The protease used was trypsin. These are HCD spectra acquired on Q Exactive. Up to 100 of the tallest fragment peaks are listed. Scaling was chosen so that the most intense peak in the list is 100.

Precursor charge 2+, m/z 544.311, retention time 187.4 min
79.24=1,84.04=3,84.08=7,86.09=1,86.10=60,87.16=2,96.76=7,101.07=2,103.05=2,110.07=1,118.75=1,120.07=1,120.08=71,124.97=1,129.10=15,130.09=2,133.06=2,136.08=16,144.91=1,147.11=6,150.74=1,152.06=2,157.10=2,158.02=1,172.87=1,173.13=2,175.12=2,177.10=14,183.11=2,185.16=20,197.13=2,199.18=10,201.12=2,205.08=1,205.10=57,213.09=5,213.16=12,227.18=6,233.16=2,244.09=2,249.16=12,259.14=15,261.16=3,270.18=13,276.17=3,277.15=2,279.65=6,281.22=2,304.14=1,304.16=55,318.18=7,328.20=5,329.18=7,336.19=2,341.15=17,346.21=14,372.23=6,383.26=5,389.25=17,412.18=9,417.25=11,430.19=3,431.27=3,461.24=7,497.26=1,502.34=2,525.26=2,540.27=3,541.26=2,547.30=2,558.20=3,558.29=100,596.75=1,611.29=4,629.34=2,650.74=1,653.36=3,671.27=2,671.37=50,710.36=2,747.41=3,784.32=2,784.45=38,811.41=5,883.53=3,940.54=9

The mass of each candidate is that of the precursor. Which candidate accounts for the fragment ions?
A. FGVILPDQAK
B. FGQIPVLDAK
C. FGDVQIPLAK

Pick A, FGVILPDQAK. The b and y ion matches total 13 for A, 4 for B and 4 for C.

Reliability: near certain
Annotation:
mz,ion
558.29,y5
120.08,imm F
86.10,imm L/I
205.10,b2
304.16,b3
671.37,y6
784.45,y7
185.16,int(VI-CO)
341.15,int(PDQ)
389.25,a4
129.10,y1-H2O
177.10,a2
346.21,y3
270.18,int(GVI)
213.16,int(VI)
417.25,b4
199.18,int(IL-CO)
412.18,int(PDQA)
940.54,y9
329.18,y3-NH3
84.08,imm K-NH3
461.24,y4
279.65,y5++
227.18,int(IL)
147.11,y1
328.20,y3-H2O
383.26,int(GVIL)
213.09,int(PD)
883.53,y8
653.36,y6-H2O
84.04,imm Q-NH3
540.27,y5-H2O
276.17,a3
101.07,imm Q
244.09,int(DQ)
336.19,y6++
130.09,y1-NH3
157.10,int(GV)
541.26,y5-NH3
201.12,y2-NH3